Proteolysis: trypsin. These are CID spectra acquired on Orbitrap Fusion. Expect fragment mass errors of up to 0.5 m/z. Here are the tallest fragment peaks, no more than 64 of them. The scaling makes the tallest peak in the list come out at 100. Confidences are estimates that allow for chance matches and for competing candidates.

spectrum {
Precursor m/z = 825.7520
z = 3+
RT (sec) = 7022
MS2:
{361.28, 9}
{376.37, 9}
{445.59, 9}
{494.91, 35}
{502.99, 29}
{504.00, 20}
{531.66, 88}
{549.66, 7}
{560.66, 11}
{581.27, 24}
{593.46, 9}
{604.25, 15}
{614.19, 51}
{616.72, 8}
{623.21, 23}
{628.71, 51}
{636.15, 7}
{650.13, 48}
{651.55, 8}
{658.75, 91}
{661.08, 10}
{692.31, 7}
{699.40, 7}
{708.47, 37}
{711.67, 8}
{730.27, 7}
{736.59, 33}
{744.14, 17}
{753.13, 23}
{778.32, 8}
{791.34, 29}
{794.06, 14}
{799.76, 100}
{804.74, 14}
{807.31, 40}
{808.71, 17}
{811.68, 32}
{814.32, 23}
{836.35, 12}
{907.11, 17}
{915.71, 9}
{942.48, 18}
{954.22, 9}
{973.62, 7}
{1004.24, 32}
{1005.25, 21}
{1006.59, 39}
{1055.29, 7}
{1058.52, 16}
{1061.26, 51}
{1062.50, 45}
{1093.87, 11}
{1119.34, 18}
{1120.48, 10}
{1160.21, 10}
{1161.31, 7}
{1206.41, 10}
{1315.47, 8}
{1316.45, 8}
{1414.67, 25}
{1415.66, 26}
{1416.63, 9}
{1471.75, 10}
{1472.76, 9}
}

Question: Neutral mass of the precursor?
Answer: Computed: 2474.234 Da. Method: (m/z − 1.00728) × 3.

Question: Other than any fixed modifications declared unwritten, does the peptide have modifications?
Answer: Modified: yes (a TMT 6/10/11-plex tag on the N-terminus, carbamidomethylation on C7, carbamidomethylation on C18 and a TMT 6/10/11-plex tag on K19).

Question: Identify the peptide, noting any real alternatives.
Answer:
- [+229.1629]-TYSVGVC[+57.0215]TFAVGPEQGGC[+57.0215]K[+229.1629] | 99%

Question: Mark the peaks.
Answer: {"b3 or y9^2": 581.27, "y10^2": 616.72, "b9^2": 623.21, "y4": 650.13, "b10^2": 658.75, "b12^2": 736.59, "y5": 778.32, "b6": 836.35, "y6": 907.11, "y7": 1004.24, "y7 isotope": 1005.25, "y8": 1061.26, "y9": 1160.21, "y9 isotope": 1161.31, "b10": 1315.47, "b10 isotope": 1316.45, "b11": 1414.67, "b11 isotope": 1415.66, "b12": 1471.75, "b12 isotope": 1472.76}